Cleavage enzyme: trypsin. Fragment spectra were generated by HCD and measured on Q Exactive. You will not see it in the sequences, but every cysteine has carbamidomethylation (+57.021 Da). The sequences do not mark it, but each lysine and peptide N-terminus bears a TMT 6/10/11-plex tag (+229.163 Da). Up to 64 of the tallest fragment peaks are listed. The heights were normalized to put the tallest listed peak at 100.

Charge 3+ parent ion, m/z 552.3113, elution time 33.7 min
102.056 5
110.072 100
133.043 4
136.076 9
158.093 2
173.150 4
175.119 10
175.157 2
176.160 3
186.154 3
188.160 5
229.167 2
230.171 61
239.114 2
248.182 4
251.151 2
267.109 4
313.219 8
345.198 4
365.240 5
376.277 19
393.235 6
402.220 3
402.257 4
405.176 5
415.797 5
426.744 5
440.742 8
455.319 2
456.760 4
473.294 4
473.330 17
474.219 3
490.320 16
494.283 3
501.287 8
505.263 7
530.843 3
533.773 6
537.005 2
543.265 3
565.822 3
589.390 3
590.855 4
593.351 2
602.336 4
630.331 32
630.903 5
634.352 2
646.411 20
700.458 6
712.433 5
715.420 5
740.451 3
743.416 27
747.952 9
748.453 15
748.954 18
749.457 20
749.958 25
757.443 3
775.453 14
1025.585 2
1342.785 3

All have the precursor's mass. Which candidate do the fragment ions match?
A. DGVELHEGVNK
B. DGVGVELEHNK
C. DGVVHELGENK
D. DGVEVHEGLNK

DGVELHEGVNK, candidate A.

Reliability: highly likely, 85%
Alternatives: DGVEIHEGVNK, less likely, 15%
Peak assignments (best match):
102.06: immonium E
110.07: immonium H
230.17: cleaved tag
239.11: HE-28 internal
251.15: LH internal
267.11: HE internal
345.20: b1
376.28: y1
402.22: b2
440.74: b6^2
456.76: y6^2
473.29: a3
490.32: y2
501.29: b3
505.26: b7^2
533.77: b8^2
589.39: y3
602.34: a4
630.33: b4
646.41: y4
715.42: a5
743.42: b5
757.44: y5-18
775.45: y5